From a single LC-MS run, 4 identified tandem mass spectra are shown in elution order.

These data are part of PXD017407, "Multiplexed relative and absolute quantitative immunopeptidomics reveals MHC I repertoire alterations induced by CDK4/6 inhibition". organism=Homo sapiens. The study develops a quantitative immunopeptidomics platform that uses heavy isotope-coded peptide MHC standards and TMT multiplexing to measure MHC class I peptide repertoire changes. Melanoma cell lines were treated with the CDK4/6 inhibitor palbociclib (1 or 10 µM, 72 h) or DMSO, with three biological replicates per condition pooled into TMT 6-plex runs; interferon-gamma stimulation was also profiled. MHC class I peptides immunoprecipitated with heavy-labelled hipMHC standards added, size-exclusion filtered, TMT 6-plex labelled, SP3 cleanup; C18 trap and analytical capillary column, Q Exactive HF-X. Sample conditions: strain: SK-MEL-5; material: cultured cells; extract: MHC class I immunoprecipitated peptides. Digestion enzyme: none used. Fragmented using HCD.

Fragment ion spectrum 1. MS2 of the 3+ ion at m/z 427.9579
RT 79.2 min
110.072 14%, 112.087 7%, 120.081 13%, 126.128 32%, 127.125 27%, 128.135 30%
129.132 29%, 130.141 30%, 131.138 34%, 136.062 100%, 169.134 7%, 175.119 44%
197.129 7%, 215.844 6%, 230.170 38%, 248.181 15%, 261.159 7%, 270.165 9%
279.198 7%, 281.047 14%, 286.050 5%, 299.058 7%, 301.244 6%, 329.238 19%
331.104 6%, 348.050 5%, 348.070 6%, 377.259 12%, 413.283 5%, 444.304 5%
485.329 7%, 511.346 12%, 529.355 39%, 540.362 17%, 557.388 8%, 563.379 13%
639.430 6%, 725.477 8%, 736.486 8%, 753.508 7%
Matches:
1. RRRKQLLRR	85%
2. another sequence or form	15%
Elemental formula: C53H104N26O11; Cleavages seen: 5 of 8; Source protein: Putative UPF0607 protein ENSP00000382826 (A8MV72); Precursor neutral mass: 1280.852 Da
Interpreted peaks:
| m/z | ion |
|---|---|
| 175.119 | y1 |
| 444.304 | y3 |
| 557.388 | y4 |
| 279.198 | y4^2+ |
| 485.329 | y7^2+ |
| 563.379 | y8^2+ |
| 540.362 | y4-NH3 |
| 112.087 | imm(R-NH3) |

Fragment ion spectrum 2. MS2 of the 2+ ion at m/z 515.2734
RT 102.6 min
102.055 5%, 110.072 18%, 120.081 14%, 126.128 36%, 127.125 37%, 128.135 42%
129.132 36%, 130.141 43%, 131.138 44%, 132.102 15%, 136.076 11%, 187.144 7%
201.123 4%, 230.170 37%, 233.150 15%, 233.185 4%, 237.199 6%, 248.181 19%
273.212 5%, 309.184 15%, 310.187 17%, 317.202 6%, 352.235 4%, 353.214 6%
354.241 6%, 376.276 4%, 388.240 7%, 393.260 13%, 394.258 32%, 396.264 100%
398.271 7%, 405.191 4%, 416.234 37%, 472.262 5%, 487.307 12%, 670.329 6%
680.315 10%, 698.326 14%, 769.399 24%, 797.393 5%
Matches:
1. RYGSFSVTL	90%
Elemental formula: C47H72N12O14; Cleavages seen: 3 of 8; Source protein: Melanocyte protein PMEL (PMEL, P40967); Precursor neutral mass: 1028.532 Da
Interpreted peaks:
| m/z | ion |
|---|---|
| 132.102 | y1 |
| 233.150 | y2 |
| 698.326 | b6 |
| 797.393 | b7 |
| 680.315 | b6-H2O |
| 670.329 | a6 |
| 769.399 | a7 |
| 120.081 | imm(F) |
| 136.076 | imm(Y) |

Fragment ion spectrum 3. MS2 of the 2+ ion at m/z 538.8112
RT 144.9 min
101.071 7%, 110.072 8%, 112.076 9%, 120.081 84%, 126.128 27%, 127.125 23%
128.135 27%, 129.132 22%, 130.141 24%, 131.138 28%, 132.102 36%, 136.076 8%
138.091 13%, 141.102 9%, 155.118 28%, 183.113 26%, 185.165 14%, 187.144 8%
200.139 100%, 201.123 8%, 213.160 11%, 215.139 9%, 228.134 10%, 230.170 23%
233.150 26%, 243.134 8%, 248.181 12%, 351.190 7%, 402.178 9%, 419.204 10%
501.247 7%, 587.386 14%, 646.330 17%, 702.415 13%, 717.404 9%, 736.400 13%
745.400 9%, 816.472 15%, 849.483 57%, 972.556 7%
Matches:
1. NLFDRVVTL	99%
Elemental formula: C49H81N13O14; Cleavages seen: 7 of 8; Source protein: E3 ubiquitin-protein ligase RNF123 (RNF123, Q5XPI4); Precursor neutral mass: 1075.608 Da
Interpreted peaks:
| m/z | ion |
|---|---|
| 132.102 | y1 |
| 233.150 | y2 |
| 587.386 | y5 |
| 702.415 | y6 |
| 849.483 | y7 |
| 228.134 | b2 |
| 646.330 | b5 |
| 745.400 | b6 |
| 215.139 | y2-H2O |
| 200.139 | a2 |
| 717.404 | a6 |
| 183.113 | VT-H2O internal |
| 201.123 | VT internal |
| 419.204 | FDR internal |
| 120.081 | imm(F) |

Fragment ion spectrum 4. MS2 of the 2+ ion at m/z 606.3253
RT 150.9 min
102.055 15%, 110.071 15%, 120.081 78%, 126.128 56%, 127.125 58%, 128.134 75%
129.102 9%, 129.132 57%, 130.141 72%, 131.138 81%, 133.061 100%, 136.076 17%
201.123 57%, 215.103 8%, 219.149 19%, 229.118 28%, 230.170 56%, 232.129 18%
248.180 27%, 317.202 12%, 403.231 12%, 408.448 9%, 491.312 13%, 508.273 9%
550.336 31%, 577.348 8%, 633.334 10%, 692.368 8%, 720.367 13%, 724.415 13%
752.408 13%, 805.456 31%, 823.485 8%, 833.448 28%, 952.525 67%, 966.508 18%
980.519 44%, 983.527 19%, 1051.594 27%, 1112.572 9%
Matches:
1. VEFTRSLFVN	99%
Elemental formula: C56H86N14O16; Cleavages seen: 7 of 9; Source protein: Spectrin alpha chain, non-erythrocytic 1 (SPTAN1, Q13813); Precursor neutral mass: 1210.636 Da
Interpreted peaks:
| m/z | ion |
|---|---|
| 133.061 | y1 |
| 232.129 | y2 |
| 983.527 | y8 |
| 1112.572 | y9 |
| 229.118 | b2 |
| 633.334 | b5 |
| 720.367 | b6 |
| 833.448 | b7 |
| 980.519 | b8 |
| 215.103 | y2-NH3 |
| 966.508 | y8-NH3 |
| 201.123 | a2 |
| 692.368 | a6 |
| 805.456 | a7 |
| 952.525 | a8 |
| 102.055 | imm(E) |
| 120.081 | imm(F) |